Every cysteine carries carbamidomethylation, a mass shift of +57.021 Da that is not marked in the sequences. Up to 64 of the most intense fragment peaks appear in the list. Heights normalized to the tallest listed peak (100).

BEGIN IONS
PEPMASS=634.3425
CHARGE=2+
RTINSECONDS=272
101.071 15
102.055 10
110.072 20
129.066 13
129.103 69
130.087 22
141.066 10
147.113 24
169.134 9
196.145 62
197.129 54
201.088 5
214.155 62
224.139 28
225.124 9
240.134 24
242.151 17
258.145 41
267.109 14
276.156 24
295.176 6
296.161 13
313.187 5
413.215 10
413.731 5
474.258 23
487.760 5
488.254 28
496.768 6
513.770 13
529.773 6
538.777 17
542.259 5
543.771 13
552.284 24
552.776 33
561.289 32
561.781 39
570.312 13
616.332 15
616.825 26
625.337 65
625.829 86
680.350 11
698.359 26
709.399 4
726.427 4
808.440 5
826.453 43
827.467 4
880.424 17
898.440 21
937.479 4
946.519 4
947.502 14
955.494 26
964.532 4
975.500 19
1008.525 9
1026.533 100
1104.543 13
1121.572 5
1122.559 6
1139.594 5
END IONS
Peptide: QLAEKREHEK
How sure: 0.99
Other contenders: none
PTMs: none
Molecular formula: C53H90N18O18
Theoretical neutral mass: 1266.6680 Da
Intensity explained: 72%
Backbone bonds with an ion: 9 of 9
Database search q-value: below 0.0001
Protein match: Stathmin (Stmn1, P54227)
Protein positions: 71-80
Protein's organism: Mus musculus
Neutral mass: 1266.670 Da
Assignments: a1 at 101.07 | imm. E at 102.06 | imm. H at 110.07 | y1-H2O at 129.10 | y1-NH3 at 130.09 | y1 at 147.11 | internal AE at 201.09 | a2 at 214.16 | b2-H2O at 224.14 | b2-NH3 at 225.12 | b2 at 242.15 | y2-H2O at 258.15 | internal EH at 267.11 | y2 at 276.16 | b3-H2O at 295.18 | b3-NH3 at 296.16 | b3 at 313.19 | y3 at 413.22 | y6^2+ at 413.73 | b8-H2O^2+ at 487.76 | b8-NH3^2+ at 488.25 | b8^2+ at 496.77 | y8^2+ at 513.77 | y4 at 542.26 | b9-H2O^2+ at 552.28 | b9-NH3^2+ at 552.78 | b9^2+ at 561.29 | y9^2+ at 570.31 | parent-H2O^2+ at 625.34 | parent-NH3^2+ at 625.83 | y5-H2O at 680.35 | y5 at 698.36 | b6-NH3 at 709.40 | b6 at 726.43 | y6-H2O at 808.44 | y6 at 826.45 | y7-H2O at 937.48 | y7 at 955.49 | b8-NH3 at 975.50 | y8-H2O at 1008.53 | y8 at 1026.53 | b9-NH3 at 1104.54 | b9 at 1121.57

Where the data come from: Biological source: Mus musculus. Recorded for this sample: fraction: SAX fraction pH 11. The proteins were cleaved with trypsin. The fragmentation method was HCD.